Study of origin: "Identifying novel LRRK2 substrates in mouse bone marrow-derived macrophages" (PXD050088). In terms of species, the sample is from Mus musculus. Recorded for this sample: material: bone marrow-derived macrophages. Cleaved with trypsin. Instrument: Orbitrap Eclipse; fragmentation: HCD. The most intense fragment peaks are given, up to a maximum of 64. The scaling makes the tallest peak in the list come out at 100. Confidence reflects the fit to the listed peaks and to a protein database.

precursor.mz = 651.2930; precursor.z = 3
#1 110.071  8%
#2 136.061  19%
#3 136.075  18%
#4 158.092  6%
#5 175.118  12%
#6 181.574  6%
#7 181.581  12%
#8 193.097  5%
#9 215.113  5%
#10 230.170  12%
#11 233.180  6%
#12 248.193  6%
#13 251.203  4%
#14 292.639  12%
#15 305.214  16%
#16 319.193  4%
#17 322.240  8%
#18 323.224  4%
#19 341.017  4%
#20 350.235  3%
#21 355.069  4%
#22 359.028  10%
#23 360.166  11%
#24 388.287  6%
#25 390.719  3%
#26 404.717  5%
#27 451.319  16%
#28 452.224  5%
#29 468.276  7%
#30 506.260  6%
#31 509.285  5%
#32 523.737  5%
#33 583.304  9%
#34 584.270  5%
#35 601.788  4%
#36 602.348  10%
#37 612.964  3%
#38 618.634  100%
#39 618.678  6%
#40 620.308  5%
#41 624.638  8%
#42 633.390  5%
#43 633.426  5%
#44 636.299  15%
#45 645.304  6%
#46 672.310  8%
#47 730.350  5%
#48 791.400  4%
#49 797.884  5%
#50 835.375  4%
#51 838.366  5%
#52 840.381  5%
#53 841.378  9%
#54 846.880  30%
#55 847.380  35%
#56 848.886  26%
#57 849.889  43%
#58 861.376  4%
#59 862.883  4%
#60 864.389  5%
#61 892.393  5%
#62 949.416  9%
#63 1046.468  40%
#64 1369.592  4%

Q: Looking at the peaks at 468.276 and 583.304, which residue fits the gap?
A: Observed 115.028, residue mass 115.027, matched to aspartate (D).

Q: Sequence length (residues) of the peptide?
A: It has 14 residues.

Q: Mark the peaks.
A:
- y1 +R, 175.118
- y4 +GYG, 452.224
- y6 +GY, 672.310
- y7 +Y, 835.375
- y8 +G, 892.393
- y9 +G, 949.416
- y10 +P, 1046.468
- y10++, 523.737
- y11++ +R, 601.788
- b1 +[TMTpro]-Y, 468.276
- b2 +D, 583.304
- y1-NH3, 158.092
- y2-NH3, 215.113
- y12-H3PO4++, 636.299
- b4-H3PO4++, 404.717
- b9-H3PO4++, 620.308
- b11-H3PO4++, 730.350
- parent-H3PO4+++, 618.634
- immonium Y, 136.075
- cleaved tag, 305.214

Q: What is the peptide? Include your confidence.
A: [TMTpro]-YDS[Phospho]RPGGYGYGYGR, 99%

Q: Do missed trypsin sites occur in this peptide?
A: The peptide contains none.

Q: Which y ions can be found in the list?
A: y1, y4, y6, y7, y8, y9, y10 and y11.

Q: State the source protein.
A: RNA-binding protein 3 (Rbm3, O89086), residues 115 to 128.

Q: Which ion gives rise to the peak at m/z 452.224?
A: The ion y4 gives the peak at m/z 452.224; it corresponds to the last 4 residues (GYGR), charge 1+.